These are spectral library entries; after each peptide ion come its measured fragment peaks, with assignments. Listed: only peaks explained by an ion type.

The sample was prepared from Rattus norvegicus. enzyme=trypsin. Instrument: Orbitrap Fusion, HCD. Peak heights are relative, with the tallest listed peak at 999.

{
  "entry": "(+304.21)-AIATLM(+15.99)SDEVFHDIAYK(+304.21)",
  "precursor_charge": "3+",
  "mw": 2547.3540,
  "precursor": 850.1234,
  "msms": {"120.081": [202, "Imm-F"], "136.076": [80, "Imm-Y"], "235.074": [62, "int. M(+15.99)S"], "245.077": [83, "int. DE"], "253.093": [328, "int. HD"], "257.139": [115, "int. FH-CO"], "285.134": [187, "int. FH"], "305.214": [394, "cleaved tag"], "332.108": [89, "int. SDE"], "348.256": [151, "a1"], "350.101": [54, "int. M(+15.99)SD"], "366.177": [70, "int. HDI"], "376.251": [516, "b1"], "400.161": [235, "int. FHD"], "437.214": [98, "int. HDIA"], "451.320": [999, "y1"], "461.340": [177, "a2"], "479.143": [68, "int. M(+15.99)SDE"], "489.335": [394, "b2"], "513.245": [53, "int. EVFH"], "525.798": [224, "y6²⁺"], "560.372": [420, "b3"], "614.383": [552, "y2"], "643.409": [172, "b4-H2O"], "661.420": [534, "b4"], "685.420": [656, "y3"], "756.493": [183, "b5-H2O"], "774.504": [410, "b5"], "798.503": [366, "y4"], "857.541": [130, "b6-CH4SO"], "875.935": [167, "b13²⁺"], "913.530": [420, "y5"], "921.539": [112, "b6"], "1050.589": [165, "y6"], "1059.600": [97, "b8-CH4SO"], "1188.641": [164, "b9-CH4SO"], "1197.654": [129, "y7"], "1252.640": [107, "b9"], "1287.709": [93, "b10-CH4SO"]}
}
Estimated confidence: 99%

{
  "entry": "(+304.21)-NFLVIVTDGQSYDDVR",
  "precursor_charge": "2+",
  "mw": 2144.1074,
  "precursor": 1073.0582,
  "msms": {"120.081": [40, "Imm-F"], "136.076": [30, "Imm-Y"], "158.092": [43, "y1-NH3"], "175.119": [233, "y1"], "213.160": [16, "int. LV"], "257.161": [66, "y2-NH3"], "261.160": [16, "int. FL"], "274.187": [999, "y2"], "305.214": [115, "cleaved tag"], "372.188": [22, "y3-NH3"], "389.214": [204, "y3"], "391.262": [55, "a1"], "419.257": [306, "b1"], "481.156": [17, "int. SYDD"], "487.214": [25, "y4-NH3"], "538.330": [131, "a2"], "566.325": [301, "b2"], "651.414": [80, "a3"], "662.383": [16, "b3-NH3"], "679.409": [377, "b3"], "737.307": [16, "y6-NH3"], "750.483": [45, "a4"], "754.336": [25, "y6"], "778.477": [367, "b4"], "891.560": [182, "b5"], "921.405": [17, "y8-H2O"], "922.391": [16, "y8-NH3"], "939.415": [514, "y8"], "990.629": [71, "b6"], "1054.442": [36, "y9"], "1064.552": [17, "precursor-NH3²⁺"], "1155.490": [75, "y10"], "1206.704": [45, "b8"], "1254.558": [79, "y11"], "1367.642": [111, "y12"], "1466.710": [60, "y13"], "1579.798": [21, "y14"], "1726.865": [30, "y15"]}
}
Estimated confidence: 99%

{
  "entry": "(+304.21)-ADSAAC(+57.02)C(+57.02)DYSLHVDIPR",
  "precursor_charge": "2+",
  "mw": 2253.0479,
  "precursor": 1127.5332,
  "msms": {"175.119": [340, "y1"], "237.134": [41, "int. HV"], "255.145": [144, "y2-NH3"], "272.171": [354, "y2"], "305.214": [198, "cleaved tag"], "348.256": [129, "a1"], "352.161": [70, "int. HVD"], "376.251": [245, "b1"], "385.256": [999, "y3"], "436.095": [44, "int. C(+57.02)C(+57.02)D"], "437.250": [32, "int. SLHV"], "465.245": [61, "int. LHVD"], "483.256": [36, "y4-NH3"], "491.278": [451, "b2"], "500.283": [106, "y4"], "550.315": [41, "a3"], "578.310": [170, "b3"], "599.352": [80, "y5"], "621.352": [64, "a4"], "649.347": [187, "b4"], "692.389": [29, "a5"], "720.384": [155, "b5"], "736.410": [127, "y6"], "849.494": [64, "y7"], "880.414": [65, "b6"], "935.406": [77, "b14²⁺"], "935.908": [160, "b14²⁺+i"], "936.526": [62, "y8"], "1099.589": [242, "y9"], "1100.592": [272, "y9+i"], "1119.027": [42, "precursor-NH3²⁺"], "1155.472": [106, "b8"], "1405.566": [36, "b10"], "1518.653": [28, "b11"], "1519.656": [48, "b11+i"]}
}
Estimated confidence: 99%

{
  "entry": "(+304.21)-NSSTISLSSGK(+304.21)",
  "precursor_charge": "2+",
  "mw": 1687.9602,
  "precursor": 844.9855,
  "msms": {"305.214": [882, "cleaved tag"], "419.257": [599, "b1"], "451.320": [999, "y1"], "478.294": [171, "a2"], "506.289": [397, "b2"], "508.341": [476, "y2"], "565.326": [123, "a3"], "593.322": [329, "b3"], "595.373": [603, "y3"], "666.373": [253, "a4"], "676.357": [147, "b4-H2O"], "682.405": [801, "y4"], "694.369": [736, "b4"], "779.457": [144, "a5"], "789.444": [141, "b5-H2O"], "795.489": [292, "y5"], "807.452": [662, "b5"], "836.475": [131, "precursor-NH3²⁺"], "866.489": [139, "a6"], "876.473": [297, "b6-H2O"], "882.520": [635, "y6"], "894.485": [601, "b6"], "989.556": [332, "b7-H2O"], "995.603": [212, "y7"], "1007.570": [234, "b7"], "1094.599": [230, "b8"], "1096.649": [136, "y8"], "1163.620": [96, "b9-H2O"]}
}
Estimated confidence: 99%